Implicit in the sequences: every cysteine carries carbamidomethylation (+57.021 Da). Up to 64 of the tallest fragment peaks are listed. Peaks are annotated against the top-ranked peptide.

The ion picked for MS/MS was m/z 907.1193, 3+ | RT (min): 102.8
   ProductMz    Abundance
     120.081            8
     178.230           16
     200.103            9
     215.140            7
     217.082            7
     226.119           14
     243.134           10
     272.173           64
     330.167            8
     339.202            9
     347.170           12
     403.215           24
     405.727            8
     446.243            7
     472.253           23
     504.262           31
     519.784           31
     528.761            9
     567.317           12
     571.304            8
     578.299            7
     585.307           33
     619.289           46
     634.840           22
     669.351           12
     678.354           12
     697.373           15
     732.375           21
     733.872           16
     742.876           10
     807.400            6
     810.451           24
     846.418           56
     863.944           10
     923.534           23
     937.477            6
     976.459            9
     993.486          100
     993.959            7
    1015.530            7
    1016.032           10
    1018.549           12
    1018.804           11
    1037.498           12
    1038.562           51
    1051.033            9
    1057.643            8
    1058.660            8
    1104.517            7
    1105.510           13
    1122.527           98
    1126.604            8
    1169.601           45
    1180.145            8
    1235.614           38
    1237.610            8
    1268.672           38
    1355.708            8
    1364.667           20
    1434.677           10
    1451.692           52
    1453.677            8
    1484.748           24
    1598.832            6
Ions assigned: 120.081 (F immonium), 215.140 (EL-CO internal), 217.082 (SE internal), 226.119 (PQ internal), 243.134 (EL internal), 272.173 (y_2), 330.167 (SEL internal), 339.202 (IPQ internal), 403.215 (y_3), 405.727 (b_7²⁺), 472.253 (b_4), 504.262 (y_4), 519.784 (b_9²⁺), 567.317 (PQILD internal), 585.307 (b_10²⁺), 619.289 (y_5), 634.840 (b_11²⁺), 669.351 (b_12-H2O²⁺), 678.354 (b_12²⁺), 732.375 (y_6), 733.872 (b_13-H2O²⁺), 742.876 (b_13²⁺), 810.451 (b_7), 846.418 (y_7), 863.944 (b_15²⁺), 923.534 (b_8), 937.477 (b_16²⁺), 976.459 (y_8-NH3), 993.486 (y_8), 1038.562 (b_9), 1051.033 (b_18²⁺), 1104.517 (y_9-H2O), 1105.510 (y_9-NH3), 1122.527 (y_9), 1169.601 (b_10), 1235.614 (y_10), 1268.672 (b_11), 1355.708 (b_12), 1364.667 (y_11), 1451.692 (y_12), 1484.748 (b_13)
Peptide: SDRIPQILDMVSELEFNLDTMPR, probability 99%
Explained intensity: 83%
Bonds covered: 16 of 22
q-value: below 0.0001
Order not shown by the fragments: S1-I4, P5-I7, P22-R23

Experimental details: The protease here was trypsin. Precursors were fragmented using HCD; instrument: Orbitrap Fusion Lumos.